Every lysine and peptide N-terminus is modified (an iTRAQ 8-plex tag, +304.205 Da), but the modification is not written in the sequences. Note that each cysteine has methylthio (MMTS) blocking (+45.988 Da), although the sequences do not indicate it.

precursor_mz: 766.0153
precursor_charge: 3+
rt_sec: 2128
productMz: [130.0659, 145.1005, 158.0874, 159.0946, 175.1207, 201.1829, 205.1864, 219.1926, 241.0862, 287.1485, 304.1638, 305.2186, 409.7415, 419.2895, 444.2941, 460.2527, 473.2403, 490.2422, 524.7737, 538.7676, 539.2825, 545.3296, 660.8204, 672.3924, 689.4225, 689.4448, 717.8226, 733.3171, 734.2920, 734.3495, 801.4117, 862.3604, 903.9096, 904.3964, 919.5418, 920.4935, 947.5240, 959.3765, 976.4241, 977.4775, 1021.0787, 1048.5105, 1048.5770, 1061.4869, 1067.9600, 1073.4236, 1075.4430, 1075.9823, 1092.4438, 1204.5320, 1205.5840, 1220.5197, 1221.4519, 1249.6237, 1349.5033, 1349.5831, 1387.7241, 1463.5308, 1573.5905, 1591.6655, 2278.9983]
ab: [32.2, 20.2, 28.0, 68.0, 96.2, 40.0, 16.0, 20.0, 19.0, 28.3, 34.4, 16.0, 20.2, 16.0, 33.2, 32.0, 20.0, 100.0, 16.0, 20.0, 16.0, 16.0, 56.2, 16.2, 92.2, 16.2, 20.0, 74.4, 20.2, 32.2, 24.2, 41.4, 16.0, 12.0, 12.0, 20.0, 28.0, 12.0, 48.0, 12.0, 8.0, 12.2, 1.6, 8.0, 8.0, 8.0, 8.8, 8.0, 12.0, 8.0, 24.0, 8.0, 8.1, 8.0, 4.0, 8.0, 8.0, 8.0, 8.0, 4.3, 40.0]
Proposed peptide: RLDEEEEDNEGGEWER [almost certain, 99%]
Mods: only the fixed ones | Elemental formula: C87[13C]7H142N27[15N]O39 | Calculated mass: 2295.0194 Da | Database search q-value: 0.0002 | Protein: Eukaryotic translation initiation factor 3 subunit C (EIF3C, Q99613) | Residues: 288-303 | Taxon: Homo sapiens | Order not shown by the fragments: R1-D3, G11-E13
Fragment annotation:
mz,ion
175.1207,y1
304.1638,y2
490.2422,y3
733.3171,y6
862.3604,y7
976.4241,y8
1349.5033,y11
689.4225,b3
409.7415,b4(2+)
947.5240,b5
1205.5840,b7
660.8204,b8(2+)
717.8226,b9(2+)
903.9096,b13(2+)
1061.4869,b15(2+)
959.3765,y8-17
1073.4236,y9-18
672.3924,b3-17
159.0946,imm W

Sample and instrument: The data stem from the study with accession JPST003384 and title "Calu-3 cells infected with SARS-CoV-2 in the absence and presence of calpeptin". Sample origin: Homo sapiens. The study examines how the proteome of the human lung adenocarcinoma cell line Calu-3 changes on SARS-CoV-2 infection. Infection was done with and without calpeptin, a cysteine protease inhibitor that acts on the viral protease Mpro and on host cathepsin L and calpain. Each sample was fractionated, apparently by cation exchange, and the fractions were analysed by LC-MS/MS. Conditions of this sample: strain: Calu-3; material: cells. Proteolysis was carried out with trypsin. Acquisition was done on TripleTOF 5600.